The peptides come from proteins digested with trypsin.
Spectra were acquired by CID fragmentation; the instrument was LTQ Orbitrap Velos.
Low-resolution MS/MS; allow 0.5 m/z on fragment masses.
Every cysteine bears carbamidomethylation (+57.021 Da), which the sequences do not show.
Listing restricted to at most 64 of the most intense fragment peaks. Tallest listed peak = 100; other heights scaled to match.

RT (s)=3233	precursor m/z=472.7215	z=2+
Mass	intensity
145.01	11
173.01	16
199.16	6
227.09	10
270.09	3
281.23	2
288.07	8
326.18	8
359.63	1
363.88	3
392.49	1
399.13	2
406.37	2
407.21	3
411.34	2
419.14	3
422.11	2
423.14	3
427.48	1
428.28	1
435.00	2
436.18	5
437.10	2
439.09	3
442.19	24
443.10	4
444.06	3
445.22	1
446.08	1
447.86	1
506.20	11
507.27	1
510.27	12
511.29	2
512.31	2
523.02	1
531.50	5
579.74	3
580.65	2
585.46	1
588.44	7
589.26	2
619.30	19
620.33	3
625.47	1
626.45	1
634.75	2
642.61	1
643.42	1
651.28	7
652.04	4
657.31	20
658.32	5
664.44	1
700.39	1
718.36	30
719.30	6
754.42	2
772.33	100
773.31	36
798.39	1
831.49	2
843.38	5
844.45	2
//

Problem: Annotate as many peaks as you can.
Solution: 423.14 [y3], 510.27 [y4], 657.31 [y5], 772.33 [y6], 843.38 [y7], 173.01 [b2], 288.07 [b3], 754.42 [y6-18], 270.09 [b3-18], 651.28 [b6-18], 145.01 [a2], 407.21 [a4], 511.29 [y4 isotope], 658.32 [y5 isotope], 773.31 [y6 isotope], 844.45 [y7 isotope]

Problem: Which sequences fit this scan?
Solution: TADFSFEK - firm, 99%

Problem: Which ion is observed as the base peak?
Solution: The ion y6 accounts for m/z 772.33: the last 6 residues (DFSFEK), charge 1+.

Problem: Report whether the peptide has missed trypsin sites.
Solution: There are none.